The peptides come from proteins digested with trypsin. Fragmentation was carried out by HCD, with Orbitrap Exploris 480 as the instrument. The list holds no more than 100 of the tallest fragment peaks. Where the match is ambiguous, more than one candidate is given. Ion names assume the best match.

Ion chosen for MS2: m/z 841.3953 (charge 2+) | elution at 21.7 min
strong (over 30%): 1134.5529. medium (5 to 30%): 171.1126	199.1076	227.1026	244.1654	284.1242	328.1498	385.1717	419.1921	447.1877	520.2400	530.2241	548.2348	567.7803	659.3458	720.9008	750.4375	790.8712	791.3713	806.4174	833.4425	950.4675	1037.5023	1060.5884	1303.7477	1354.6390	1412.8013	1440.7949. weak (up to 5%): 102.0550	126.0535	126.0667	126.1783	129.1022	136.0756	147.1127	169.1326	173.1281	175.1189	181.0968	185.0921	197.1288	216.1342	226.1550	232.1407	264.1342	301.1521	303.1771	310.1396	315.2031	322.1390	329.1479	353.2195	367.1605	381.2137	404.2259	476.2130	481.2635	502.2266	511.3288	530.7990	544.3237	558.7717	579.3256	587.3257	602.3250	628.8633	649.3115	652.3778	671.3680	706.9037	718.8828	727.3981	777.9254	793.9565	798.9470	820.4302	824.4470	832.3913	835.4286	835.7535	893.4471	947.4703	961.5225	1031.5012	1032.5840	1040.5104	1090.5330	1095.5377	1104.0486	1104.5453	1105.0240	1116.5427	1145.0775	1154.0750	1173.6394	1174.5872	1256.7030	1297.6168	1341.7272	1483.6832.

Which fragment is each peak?
102.06	E immonium
136.08	Y immonium
171.11	a2
175.12	y1
181.10	b2-H2O
185.09	PS internal
199.11	b2
227.10	PE internal
232.14	y2
284.12	PEG internal
303.18	y3
310.14	b3-H2O
328.15	b3
329.15	PSGS internal
367.16	b4-H2O
385.17	b4
404.23	y4
447.19	PEGY internal
476.21	PSGSF internal
520.24	a5
530.22	b5-H2O
548.23	b5
558.77	y12-H2O^2+
567.78	y12^2+
602.33	y6
649.31	y13^2+
659.35	y7
790.87	y16^2+
791.37	y16^2+ isotope
806.42	y8
832.39	prec-H2O^2+
893.45	y9
950.47	y10
1037.50	y11
1116.54	y12-H2O
1134.55	y12
1297.62	y13
1354.64	y14
1483.68	y15

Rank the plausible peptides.
1. TPEGYPSGSFGPTTAGR [99%]

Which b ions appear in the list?
b2, b3, b4 and b5.

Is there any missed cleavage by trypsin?
No site was missed.

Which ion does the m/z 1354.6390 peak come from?
You are looking at y14 at m/z 1354.6390, which corresponds to the last 14 residues (GYPSGSFGPTTAGR), charge 1+.

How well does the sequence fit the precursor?
theoretical_mz=841.3945; error=+1.0 ppm.